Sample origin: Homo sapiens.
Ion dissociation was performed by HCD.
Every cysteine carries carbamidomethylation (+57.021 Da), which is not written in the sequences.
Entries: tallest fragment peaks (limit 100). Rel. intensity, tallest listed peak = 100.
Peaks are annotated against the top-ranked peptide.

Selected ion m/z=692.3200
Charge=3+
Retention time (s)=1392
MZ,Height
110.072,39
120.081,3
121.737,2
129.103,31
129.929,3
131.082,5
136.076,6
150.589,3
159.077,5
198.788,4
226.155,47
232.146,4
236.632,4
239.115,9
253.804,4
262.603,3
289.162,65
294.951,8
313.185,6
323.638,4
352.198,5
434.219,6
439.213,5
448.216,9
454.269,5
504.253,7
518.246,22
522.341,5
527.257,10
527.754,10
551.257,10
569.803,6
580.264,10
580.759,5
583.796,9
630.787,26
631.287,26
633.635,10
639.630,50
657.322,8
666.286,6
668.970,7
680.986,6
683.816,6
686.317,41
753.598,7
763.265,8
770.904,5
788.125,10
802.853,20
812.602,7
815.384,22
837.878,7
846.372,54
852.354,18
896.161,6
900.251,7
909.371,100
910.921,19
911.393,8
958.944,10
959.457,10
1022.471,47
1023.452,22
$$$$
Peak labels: {"289.162": "y2 +NR", "551.257": "y4 +FD", "666.286": "y5 +D", "852.354": "y7 +GE", "909.371": "y8 +G", "1022.471": "y9 +L", "580.264": "y10++ +H", "630.787": "y11++ +T", "802.853": "y15++", "815.384": "b8", "527.257": "b10++ +TH", "583.796": "b11++ +L", "518.246": "b10-H2O++", "686.317": "precursor-H2O+++", "239.115": "int TH", "352.198": "int THL", "110.072": "imm H", "120.081": "imm F", "527.754": "b10++ 13C", "631.287": "y11++ 13C"}
Likeliest peptide: (carb)-EVKATAGDTHLGGEDFDNR (very high)
Molecular formula: C85H131N27O34; Monoisotopic mass: 2073.9352 Da; Explained intensity: 52%